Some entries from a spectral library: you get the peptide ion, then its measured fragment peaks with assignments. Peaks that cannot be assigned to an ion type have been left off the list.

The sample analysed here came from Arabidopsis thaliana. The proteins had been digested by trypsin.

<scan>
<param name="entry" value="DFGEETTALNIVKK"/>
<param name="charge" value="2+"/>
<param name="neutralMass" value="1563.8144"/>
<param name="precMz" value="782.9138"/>
<m_z>147.113 159.077 187.071 235.108 263.101 275.210 316.113 320.124 374.277 449.167 578.206 651.866 714.489 785.525 886.573 987.613 1116.663 1302.723</m_z>
<abundance>10 7 27 100 38 22 16 47 22 15 19 69 16 21 61 79 93 62</abundance>
<label>"y1" "int GE-28" "int GE" "a2" "b2" "y2" "int GEE" "b3" "y3" "b4" "b5" "y12^2" "y6" "y7" "y8" "y9" "y10" "y12"</label>
</scan>
Confidence: 99%

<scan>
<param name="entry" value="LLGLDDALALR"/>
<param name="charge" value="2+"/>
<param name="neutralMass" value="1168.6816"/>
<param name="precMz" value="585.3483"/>
<m_z>143.118 171.113 175.119 199.180 227.175 284.197 543.362 658.391 773.418 886.503 943.519 1056.598</m_z>
<abundance>6 4 5 39 17 12 15 11 35 7 100 8</abundance>
<label>"int LG-28" "int LG" "y1" "a2" "b2" "b3" "y5" "y6" "y7" "y8" "y9" "y10"</label>
</scan>
Confidence: 99%

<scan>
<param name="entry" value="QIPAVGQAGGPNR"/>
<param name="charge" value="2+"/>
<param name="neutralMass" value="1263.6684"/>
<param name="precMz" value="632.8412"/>
<m_z>141.102 169.099 214.155 224.139 242.150 268.165 322.177 393.209 500.259 512.271 524.284 571.299 756.373 855.440 926.482 1023.532</m_z>
<abundance>5 15 32 5 7 3 4 3 7 51 3 9 38 19 7 100</abundance>
<label>"int PA-28" "int PA" "a2" "b2-18" "b2" "int PAV" "b3-17" "b4-17" "y5" "y11^2" "int PAVGQA" "y6" "y8" "y9" "y10" "y11"</label>
</scan>
Confidence: 99%

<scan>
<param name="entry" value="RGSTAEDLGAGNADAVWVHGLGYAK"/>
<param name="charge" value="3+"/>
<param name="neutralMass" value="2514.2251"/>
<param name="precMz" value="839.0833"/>
<m_z>147.112 159.091 172.072 195.089 218.150 243.108 373.202 515.779 608.338 649.783 658.299 717.318 745.401 830.399 844.471 887.422 958.462 1015.479 1030.543 1129.629 1386.640 1485.692</m_z>
<abundance>9 28 7 10 18 10 16 35 41 24 40 73 69 51 26 59 43 33 100 16 27 61</abundance>
<label>"y1" "W immonium" "int GN" "int HG" "y2" "int AGN" "y7^2" "y9^2" "y6" "b14-17^2" "b14^2" "b7" "y7" "b8" "y8" "b9" "b10" "b11" "y9" "y10" "b15" "b16"</label>
</scan>
Confidence: 99%